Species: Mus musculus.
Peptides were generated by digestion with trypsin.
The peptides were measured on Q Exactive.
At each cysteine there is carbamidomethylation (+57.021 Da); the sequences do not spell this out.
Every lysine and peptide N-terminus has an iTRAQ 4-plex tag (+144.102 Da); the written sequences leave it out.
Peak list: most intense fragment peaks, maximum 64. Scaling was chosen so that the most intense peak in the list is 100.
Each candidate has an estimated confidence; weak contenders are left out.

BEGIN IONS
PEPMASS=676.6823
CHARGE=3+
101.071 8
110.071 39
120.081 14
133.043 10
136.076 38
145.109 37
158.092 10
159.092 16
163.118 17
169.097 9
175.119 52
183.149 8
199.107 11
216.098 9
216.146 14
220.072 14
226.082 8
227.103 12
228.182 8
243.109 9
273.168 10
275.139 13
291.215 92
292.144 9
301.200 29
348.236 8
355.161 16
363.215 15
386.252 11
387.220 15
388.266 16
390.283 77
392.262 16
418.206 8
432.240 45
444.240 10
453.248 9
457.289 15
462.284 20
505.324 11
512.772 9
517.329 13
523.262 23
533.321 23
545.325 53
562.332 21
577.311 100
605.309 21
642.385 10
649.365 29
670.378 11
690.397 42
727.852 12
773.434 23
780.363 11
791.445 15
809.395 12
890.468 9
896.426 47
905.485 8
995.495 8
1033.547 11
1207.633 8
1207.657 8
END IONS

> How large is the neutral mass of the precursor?
Multiplying (m/z − 1.00728) by 3 gives a neutral mass of 2027.025 Da.

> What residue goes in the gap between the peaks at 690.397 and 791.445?
The residue mass of threonine (T) is 101.048, which matches the gap of 101.048.

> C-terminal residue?
Lysine, K.

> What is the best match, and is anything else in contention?
1. AFVDLTNQVSCSGDVK [confident]

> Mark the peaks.
m/z 291.215: y1 +K
m/z 390.283: y2 +V
m/z 562.332: y4 +GD
m/z 649.365: y5 +S
m/z 809.395: y6 +C
m/z 896.426: y7 +S
m/z 995.495: y8 +V
m/z 216.146: b1 +A
m/z 363.215: b2 +F
m/z 462.284: b3 +V
m/z 577.311: b4 +D
m/z 690.397: b5 +L
m/z 791.445: b6 +T
m/z 905.485: b7 +N
m/z 1033.547: b8 +Q
m/z 773.434: b6-H2O
m/z 216.098: int TN
m/z 243.109: int NQ
m/z 101.071: imm(Q)
m/z 120.081: imm(F)
m/z 133.043: imm(C(cam))
m/z 145.109: cleaved tag

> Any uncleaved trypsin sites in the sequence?
Count: 0.

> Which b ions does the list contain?
b1, b2, b3, b4, b5, b6, b7 and b8.

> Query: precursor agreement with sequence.
The expected m/z is 676.6819, making the error +0.7 ppm.